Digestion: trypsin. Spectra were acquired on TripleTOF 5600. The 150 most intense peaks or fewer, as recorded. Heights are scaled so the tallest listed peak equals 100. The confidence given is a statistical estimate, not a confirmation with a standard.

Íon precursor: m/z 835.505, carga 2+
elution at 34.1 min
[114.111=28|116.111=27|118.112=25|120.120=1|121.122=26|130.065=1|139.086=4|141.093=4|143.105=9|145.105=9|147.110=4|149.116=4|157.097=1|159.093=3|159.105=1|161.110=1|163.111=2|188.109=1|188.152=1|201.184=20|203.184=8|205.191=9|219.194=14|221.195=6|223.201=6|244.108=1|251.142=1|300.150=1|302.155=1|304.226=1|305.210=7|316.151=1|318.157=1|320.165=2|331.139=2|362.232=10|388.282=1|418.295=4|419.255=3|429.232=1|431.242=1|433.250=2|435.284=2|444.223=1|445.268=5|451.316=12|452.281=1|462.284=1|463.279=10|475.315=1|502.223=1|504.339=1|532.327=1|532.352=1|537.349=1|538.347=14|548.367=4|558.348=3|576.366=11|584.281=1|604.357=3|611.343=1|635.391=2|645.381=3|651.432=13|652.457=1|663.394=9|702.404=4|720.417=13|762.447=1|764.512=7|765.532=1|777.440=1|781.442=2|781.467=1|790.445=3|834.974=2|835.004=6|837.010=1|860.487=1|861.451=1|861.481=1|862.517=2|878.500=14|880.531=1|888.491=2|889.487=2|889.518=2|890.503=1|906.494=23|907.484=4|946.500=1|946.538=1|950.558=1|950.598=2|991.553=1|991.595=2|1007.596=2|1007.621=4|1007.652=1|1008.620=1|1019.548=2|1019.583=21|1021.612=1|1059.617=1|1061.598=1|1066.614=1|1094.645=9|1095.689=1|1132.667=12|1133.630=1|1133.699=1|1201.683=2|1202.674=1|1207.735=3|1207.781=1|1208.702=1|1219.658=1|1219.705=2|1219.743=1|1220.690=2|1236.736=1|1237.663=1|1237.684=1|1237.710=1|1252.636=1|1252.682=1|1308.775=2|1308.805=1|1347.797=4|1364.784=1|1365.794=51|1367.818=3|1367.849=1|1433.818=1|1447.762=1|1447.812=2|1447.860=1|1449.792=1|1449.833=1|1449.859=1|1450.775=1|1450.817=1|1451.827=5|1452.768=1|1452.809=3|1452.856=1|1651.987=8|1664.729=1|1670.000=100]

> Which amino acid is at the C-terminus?
Lysine, written K.

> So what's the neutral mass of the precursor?
1668.995 Da; that is (m/z − 1.00728) times 2.

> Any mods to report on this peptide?
Yes; an iTRAQ 8-plex tag on the N-terminus and an iTRAQ 8-plex tag on K10.

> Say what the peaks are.
451.316 (y1 +K(itraq8)); 538.347 (y2 +S); 651.432 (y3 +L); 764.512 (y4 +I); 950.598 (y5 +W); 1007.621 (y6 +G); 1094.645 (y7 +S); 1207.735 (y8 +L); 1308.775 (y9 +T); 362.232 (b1 +(itraq8)-G); 463.279 (b2 +T); 576.366 (b3 +L); 663.394 (b4 +S); 720.417 (b5 +G); 906.494 (b6 +W); 1019.583 (b7 +I); 1132.667 (b8 +L); 1219.705 (b9 +S); 445.268 (b2-H2O); 558.348 (b3-H2O); 645.381 (b4-H2O); 702.404 (b5-H2O); 888.491 (b6-H2O); 1201.683 (b9-H2O); 435.284 (a2); 548.367 (a3); 878.500 (a6); 1670.000 (parent); 331.139 (internal-SGW); 444.223 (internal-LSGW); 159.093 (imm(W)); 305.210 (intact tag); 114.111 (reporter); 116.111 (reporter); 118.112 (reporter); 120.120 (reporter); 121.122 (reporter); 889.487 (b6-H2O 13C); 1008.620 (y6 13C)

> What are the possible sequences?
1. (itraq8)-GTLSGWILSK(itraq8), 0.99

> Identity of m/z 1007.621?
m/z 1007.621 represents y6, namely the last 6 residues (GWILSK), charge 1+.